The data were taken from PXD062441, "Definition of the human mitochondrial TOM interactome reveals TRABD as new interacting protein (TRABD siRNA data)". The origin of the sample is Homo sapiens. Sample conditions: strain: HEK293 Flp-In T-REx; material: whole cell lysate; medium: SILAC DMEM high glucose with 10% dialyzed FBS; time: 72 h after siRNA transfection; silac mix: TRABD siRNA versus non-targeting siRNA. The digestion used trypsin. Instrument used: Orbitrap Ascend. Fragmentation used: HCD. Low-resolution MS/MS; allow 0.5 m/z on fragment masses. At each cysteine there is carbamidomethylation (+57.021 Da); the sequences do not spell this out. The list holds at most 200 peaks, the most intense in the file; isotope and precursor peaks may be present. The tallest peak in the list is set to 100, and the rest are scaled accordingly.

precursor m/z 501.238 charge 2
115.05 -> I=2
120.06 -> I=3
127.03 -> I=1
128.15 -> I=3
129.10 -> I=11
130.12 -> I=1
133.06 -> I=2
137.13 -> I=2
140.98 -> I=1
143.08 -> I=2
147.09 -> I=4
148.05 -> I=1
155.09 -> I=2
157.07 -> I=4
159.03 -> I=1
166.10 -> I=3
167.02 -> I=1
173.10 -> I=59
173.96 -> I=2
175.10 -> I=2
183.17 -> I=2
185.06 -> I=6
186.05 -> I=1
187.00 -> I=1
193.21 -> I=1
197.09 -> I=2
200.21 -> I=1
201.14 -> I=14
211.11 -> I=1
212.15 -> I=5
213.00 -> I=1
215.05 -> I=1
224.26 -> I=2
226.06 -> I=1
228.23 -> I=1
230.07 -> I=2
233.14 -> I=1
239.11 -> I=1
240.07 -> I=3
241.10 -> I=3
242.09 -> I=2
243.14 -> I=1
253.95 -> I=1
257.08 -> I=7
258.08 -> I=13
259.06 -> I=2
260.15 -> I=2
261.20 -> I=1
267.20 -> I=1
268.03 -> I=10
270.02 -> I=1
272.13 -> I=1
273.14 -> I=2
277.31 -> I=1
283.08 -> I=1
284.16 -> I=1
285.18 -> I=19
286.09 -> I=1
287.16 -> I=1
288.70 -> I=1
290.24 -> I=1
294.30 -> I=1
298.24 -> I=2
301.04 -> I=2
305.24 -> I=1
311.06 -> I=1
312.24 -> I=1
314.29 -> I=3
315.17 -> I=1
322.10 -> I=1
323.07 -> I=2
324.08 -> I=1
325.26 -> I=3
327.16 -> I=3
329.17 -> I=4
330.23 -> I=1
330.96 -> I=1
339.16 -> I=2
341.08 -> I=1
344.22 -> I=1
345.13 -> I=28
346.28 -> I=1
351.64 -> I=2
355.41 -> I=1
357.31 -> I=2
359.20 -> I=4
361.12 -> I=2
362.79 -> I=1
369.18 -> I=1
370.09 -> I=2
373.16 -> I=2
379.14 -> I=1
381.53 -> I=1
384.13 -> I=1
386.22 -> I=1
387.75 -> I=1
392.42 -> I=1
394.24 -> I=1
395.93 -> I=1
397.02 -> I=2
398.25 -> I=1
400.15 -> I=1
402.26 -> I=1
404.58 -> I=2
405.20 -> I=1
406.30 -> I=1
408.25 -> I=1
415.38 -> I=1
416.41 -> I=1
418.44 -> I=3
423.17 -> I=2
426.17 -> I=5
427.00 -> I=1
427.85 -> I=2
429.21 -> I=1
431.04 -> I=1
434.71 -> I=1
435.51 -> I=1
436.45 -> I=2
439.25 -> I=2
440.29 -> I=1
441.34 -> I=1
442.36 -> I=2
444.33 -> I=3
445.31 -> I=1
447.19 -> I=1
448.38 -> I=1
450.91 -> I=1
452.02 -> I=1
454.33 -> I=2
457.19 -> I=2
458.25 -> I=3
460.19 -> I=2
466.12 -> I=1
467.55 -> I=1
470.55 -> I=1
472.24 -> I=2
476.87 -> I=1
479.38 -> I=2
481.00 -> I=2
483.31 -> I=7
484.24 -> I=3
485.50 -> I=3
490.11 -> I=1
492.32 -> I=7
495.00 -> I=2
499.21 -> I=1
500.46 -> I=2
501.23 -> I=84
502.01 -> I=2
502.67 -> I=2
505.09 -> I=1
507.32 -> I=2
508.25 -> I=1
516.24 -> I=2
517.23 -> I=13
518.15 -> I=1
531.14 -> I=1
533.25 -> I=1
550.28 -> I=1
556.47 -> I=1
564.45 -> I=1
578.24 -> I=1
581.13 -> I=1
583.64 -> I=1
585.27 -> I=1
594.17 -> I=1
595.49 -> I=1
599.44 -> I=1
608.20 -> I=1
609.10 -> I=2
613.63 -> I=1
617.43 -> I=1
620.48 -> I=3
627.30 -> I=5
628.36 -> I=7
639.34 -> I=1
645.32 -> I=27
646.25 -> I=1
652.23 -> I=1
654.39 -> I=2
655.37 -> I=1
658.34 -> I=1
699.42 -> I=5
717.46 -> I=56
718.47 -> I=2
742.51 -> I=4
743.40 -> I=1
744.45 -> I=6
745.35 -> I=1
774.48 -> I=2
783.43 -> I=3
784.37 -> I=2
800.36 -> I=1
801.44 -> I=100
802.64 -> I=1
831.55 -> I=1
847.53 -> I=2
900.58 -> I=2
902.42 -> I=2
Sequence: TVGVQGDCR(+10), 99%
Modified residues: a heavy SILAC label on R9
Matched intensity: 37%
Backbone bonds with an ion: 6 of 8
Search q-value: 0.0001
Protein's organism: Homo sapiens
Residues the ladder does not order: T1-V2, G6-D7
Ions assigned: {"185.06": "y1", "345.13": "y2", "517.23": "y4", "645.32": "y5", "744.45": "y6", "801.44": "y7", "201.14": "b2", "258.08": "b3", "357.31": "b4", "327.16": "y2-H2O", "627.30": "y5-H2O", "783.43": "y7-H2O", "240.07": "b3-H2O", "173.10": "a2", "518.15": "y4 13C", "646.25": "y5 13C", "745.35": "y6 13C", "784.37": "y7-H2O 13C"}